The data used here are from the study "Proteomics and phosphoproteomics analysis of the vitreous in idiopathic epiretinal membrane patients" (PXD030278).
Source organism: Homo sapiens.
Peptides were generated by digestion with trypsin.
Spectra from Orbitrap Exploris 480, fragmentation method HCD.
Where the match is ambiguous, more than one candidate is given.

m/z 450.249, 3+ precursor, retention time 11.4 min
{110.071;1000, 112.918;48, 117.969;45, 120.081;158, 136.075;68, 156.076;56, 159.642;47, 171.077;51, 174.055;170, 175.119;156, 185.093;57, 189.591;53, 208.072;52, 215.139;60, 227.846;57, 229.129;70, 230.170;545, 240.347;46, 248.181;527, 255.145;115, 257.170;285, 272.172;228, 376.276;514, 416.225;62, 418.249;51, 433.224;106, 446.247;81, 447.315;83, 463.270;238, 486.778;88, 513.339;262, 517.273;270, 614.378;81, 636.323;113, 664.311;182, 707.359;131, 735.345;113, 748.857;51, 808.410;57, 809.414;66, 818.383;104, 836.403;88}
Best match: (tmt)-SEW(diox)ATHK(tmt) (confidence 90%)
Modifications: a TMT 6/10/11-plex tag on the N-terminus, dioxidation on W3 and a TMT 6/10/11-plex tag on K7; Calculated mass: 1347.7189 Da; Matched intensity: 54%; Bond coverage: 5 of 6; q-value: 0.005; Residues the ladder does not order: S1-E2
Ions assigned: 110.071: imm H; 230.170: cleaved tag; 257.170: y2^2; 376.276: y1; 418.249: a2; 446.247: b2; 513.339: y2; 614.378: y3; 636.323: a3; 664.311: b3; 707.359: a4; 735.345: b4; 818.383: b5-H2O; 836.403: b5